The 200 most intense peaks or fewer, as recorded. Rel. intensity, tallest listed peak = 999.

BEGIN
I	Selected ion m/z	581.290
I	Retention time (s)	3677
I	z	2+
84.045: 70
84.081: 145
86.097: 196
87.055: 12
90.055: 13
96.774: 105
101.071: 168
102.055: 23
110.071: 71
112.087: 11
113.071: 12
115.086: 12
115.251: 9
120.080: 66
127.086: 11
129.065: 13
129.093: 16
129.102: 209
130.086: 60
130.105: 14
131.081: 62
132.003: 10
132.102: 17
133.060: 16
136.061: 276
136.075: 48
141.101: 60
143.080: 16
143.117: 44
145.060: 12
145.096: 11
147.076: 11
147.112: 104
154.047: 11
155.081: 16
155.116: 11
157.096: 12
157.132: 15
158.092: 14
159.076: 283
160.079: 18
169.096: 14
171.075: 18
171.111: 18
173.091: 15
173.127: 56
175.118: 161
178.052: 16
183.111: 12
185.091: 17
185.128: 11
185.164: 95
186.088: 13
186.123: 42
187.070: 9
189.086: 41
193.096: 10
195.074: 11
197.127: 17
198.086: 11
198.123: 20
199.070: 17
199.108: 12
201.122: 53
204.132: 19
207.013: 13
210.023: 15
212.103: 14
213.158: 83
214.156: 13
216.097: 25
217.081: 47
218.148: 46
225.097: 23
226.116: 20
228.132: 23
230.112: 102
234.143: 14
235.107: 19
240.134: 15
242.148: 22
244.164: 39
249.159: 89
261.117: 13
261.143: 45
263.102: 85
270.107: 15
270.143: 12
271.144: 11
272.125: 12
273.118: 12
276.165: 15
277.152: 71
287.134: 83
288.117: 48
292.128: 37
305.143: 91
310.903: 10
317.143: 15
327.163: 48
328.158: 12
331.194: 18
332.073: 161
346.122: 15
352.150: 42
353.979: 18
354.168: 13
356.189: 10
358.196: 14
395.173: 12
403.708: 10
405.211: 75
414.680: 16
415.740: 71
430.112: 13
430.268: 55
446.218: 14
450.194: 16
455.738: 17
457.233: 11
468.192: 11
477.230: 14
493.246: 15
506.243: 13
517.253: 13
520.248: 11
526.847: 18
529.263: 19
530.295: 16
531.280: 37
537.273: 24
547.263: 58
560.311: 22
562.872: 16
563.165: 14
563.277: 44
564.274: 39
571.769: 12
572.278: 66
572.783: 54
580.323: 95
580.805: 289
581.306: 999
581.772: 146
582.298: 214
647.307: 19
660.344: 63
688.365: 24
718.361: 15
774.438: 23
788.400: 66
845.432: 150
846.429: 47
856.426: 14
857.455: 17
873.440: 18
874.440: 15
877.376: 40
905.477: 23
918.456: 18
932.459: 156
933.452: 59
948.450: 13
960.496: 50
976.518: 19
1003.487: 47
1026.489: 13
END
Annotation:
ion	m/z
y1 +K	147.112
y2 +P	244.164
y3 +S	331.194
y4 +D	446.218
y5 +T	547.263
y6 +I	660.344
y8 +GA	788.400
y9 +G	845.432
y10 +S	932.459
y11 +A	1003.487
b2 +TG	159.076
b3 +A	230.112
b4 +S	317.143
y1-H2O	129.102
y1-NH3	130.086
y5-H2O	529.263
y11-H2O++	493.246
b3-H2O	212.103
a2	131.081
precursor-H2O++	572.278
int GAS-H2O	198.086
int GAS	216.097
int GAI	242.148
int GASG	273.118
imm K-NH3	84.081
imm L/I	86.097
y1-H2O 13C	130.105
b2 13C	160.079
precursor-H2O++ 13C	572.783
y9 13C	846.429
Best hit: TGASGGAITDSPK (prob. 0.99)
Chemical formula: C47H80N14O20
Theoretical neutral mass: 1160.5673 Da
Explained intensity: 26%
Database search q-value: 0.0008
Observed mass: 1160.565 Da
Cleavage: one end was not made by the enzyme

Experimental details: Recorded for this sample: organism: Synechococcus; treatment: cyanophage infection. Enzyme used for proteolysis: trypsin. Instrument: Q Exactive (fragmentation by HCD).